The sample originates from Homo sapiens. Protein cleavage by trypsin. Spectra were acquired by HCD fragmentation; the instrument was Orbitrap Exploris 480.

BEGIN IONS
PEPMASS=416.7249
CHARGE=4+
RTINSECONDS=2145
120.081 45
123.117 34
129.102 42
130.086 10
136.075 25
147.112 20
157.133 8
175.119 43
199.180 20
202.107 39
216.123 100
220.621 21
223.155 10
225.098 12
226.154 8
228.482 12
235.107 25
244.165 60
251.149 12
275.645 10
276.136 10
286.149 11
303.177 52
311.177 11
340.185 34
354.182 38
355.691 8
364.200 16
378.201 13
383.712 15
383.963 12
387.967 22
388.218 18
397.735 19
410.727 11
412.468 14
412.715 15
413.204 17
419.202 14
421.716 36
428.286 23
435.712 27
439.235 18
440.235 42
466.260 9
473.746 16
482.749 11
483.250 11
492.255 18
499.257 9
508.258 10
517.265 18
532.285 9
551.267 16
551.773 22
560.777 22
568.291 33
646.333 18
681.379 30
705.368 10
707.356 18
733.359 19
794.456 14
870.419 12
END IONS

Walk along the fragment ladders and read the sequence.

Converting the precursor at m/z 416.7249 (4+) to neutral mass gives 1662.870 Da.

y ladder (C-terminus first), start = water + proton (19.018):
y1 175.119: +156.101 = R
y2 303.177: +128.058 = Q
y3 440.235: +137.058 = H
y4 568.291: +128.056 = Q
y5 681.379: +113.088 = L/I
y6 794.456: +113.077 = L/I
From the end of the y ladder to the whole peptide (MH+): 869.42 = an unassigned stretch

The b series is read from the N-terminus and starts from a proton (1.007):
b ion 419.202: +418.195 = an unassigned stretch
b ion 532.285: +113.083 = L/I
b ion 646.333: +114.048 = N
b ion 733.359: +87.026 = S
b ion 870.419: +137.060 = H

Putting the steps together: <418.195>LNSHLLQHQR. This is not a full sequence. Each L may be isoleucine.

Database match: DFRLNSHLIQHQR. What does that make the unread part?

418.195: DFR, 418.196 by calculation
Peptide mass: 1662.870 Da (calculated).

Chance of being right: 0.99
Matched peaks: 120.081 is immonium F | 175.119 is y1 | 220.621 is y3^2 | 223.155 is internal HL-28 | 225.098 is internal SH | 235.107 is a2 | 251.149 is internal HL | 276.136 is y4-17^2 | 286.149 is y2-17 | 303.177 is y2 | 311.177 is y7^3 | 340.185 is y8^3 | 378.201 is y9^3 | 387.967 is y12^4 | 388.218 is y12^4+i | 397.735 is y6^2 | 412.468 is parent-17^4 | 412.715 is parent-17^4+i | 419.202 is b3 | 435.712 is b7^2 | 440.235 is y3 | 466.260 is y7^2 | 483.250 is b8-18^2 | 492.255 is b8^2 | 532.285 is b4 | 551.267 is y4-17 | 568.291 is y4 | 646.333 is b5 | 681.379 is y5 | 705.368 is a6 | 733.359 is b6 | 794.456 is y6 | 870.419 is b7